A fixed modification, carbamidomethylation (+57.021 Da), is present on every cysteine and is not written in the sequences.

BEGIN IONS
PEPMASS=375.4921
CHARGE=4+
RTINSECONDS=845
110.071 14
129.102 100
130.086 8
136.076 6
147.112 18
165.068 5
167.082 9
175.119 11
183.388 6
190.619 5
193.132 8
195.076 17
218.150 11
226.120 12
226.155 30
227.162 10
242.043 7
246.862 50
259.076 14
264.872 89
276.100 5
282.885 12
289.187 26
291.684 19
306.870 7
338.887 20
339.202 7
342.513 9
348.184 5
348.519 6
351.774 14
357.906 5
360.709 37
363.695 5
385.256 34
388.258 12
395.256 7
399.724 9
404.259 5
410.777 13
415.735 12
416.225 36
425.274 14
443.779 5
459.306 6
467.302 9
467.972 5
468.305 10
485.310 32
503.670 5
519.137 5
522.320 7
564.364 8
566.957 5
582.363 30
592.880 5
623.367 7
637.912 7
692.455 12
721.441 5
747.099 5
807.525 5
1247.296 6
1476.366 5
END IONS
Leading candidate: PKPQLKPKPPVAAK (confidence 99%)
Elemental formula: C71H123N19O16
Monoisotopic mass: 1497.9395 Da
Precursor error: -0.1 ppm
Share of listed intensity explained: 41%
Species: Homo sapiens
Neutral mass: 1497.939 Da
Matched peaks: 147.112 [y1+], 218.150 [y2+], 289.187 [y3+], 388.258 [y4+], 485.310 [y5+], 582.363 [y6+], 291.684 [y6++], 404.259 [y8++], 468.305 [y9++], 425.274 [y12+++], 467.972 [y13+++], 226.155 [b2+], 692.455 [b6+], 395.256 [b7++], 459.306 [b8++], 338.887 [b9+++], 129.102 [y1-H2O+], 130.086 [y1-NH3+], 339.202 [internal-PQL], 467.302 [internal-KPQL]

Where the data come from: Organism: Homo sapiens. Digestion protease: trypsin. Acquired with HCD fragmentation.